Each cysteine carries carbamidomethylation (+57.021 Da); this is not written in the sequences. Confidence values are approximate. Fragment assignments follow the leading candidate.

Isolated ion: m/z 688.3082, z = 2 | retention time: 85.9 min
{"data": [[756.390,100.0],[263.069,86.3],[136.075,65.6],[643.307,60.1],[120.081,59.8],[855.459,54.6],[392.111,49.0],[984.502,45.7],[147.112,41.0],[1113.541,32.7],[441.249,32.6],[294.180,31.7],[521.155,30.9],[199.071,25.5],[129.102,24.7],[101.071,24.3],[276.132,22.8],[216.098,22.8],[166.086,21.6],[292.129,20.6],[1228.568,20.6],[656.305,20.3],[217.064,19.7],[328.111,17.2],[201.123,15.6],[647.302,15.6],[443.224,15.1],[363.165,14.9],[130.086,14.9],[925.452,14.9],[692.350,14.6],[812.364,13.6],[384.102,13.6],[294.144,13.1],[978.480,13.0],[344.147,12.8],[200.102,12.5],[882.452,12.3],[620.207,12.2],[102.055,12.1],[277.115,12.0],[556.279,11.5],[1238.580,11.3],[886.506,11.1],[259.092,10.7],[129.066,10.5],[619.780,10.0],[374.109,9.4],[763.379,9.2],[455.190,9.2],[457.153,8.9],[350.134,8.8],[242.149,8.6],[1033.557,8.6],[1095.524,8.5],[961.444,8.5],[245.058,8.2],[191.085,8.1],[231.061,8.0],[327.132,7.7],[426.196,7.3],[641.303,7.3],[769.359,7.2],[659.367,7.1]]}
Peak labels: 147.112: y1; 294.180: y2; 441.249: y3; 556.279: y4; 643.307: y5; 756.390: y6; 855.459: y7; 984.502: y8; 1113.541: y9; 1228.568: y10; 263.069: b2; 392.111: b3; 521.155: b4; 129.102: y1-H2O; 130.086: y1-NH3; 1095.524: y9-H2O; 199.071: b2-CH4SO; 245.058: b2-H2O; 328.111: b3-CH4SO; 457.153: b4-CH4SO; 656.305: parent-CH4SO^2; 201.123: internal LS; 259.092: internal EE; 350.134: internal SDF; 102.055: immonium E; 120.081: immonium F
Peptide: M[Oxidation]DEEVLSDFFK - 0.99
Modified residues: oxidation on M1; Formula: C61H90N12O22S; Precursor mass error: +0.4 ppm; Intensity explained: 61%; Bonds covered: 10 of 10

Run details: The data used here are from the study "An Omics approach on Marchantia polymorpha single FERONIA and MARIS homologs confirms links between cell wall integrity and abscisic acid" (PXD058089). This sample is of Marchantia polymorpha origin. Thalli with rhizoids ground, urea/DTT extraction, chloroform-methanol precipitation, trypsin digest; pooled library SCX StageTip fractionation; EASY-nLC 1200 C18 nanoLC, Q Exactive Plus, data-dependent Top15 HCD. The proteins had been digested by trypsin. Fragmentation by HCD; spectra measured on Q Exactive Plus.